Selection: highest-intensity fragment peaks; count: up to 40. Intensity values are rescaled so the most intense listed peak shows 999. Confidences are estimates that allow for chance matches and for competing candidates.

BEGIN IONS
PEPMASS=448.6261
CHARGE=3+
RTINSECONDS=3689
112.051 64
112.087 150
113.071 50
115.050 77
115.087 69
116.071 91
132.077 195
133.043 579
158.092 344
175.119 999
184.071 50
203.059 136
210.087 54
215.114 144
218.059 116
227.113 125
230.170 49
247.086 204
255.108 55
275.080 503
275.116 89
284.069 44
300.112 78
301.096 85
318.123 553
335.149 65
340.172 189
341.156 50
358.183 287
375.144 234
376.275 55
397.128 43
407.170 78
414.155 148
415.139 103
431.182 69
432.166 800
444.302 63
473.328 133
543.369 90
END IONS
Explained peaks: 376.275 y1 +K[+229.1629], 473.328 y2 +P, 444.302 b2 +[+229.1629]-LT, 543.369 b3 +V, 230.170 intact tag
Best candidate: [+229.1629]-LTVLSQPK[+229.1629] (90%)
Modified residues: a TMT 6/10/11-plex tag on the N-terminus and a TMT 6/10/11-plex tag on K8; Theoretical neutral mass: 1342.8590 Da; Mass error: -1.9 ppm; Intensity explained: 5%; From protein: Igl protein (Igl, Q99M11); Species: Mus musculus; Neutral mass: 1342.856 Da; Order not shown by the fragments: L1-T2, L4-Q6

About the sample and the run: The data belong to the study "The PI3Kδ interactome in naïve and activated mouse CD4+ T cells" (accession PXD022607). The sample analysed here came from Mus musculus. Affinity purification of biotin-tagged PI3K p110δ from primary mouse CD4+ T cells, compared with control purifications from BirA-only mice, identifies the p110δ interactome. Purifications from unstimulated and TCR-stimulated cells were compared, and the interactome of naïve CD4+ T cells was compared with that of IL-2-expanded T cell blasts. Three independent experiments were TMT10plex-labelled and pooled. Sample conditions: material: CD4+ T cell blasts; extract: streptavidin affinity purification; mixed: p110δ-AviTag vs control pull-down, unstimulated vs TCR-stimulated. The peptides come from proteins digested with trypsin. MS/MS on Q Exactive Plus, fragmentation by HCD.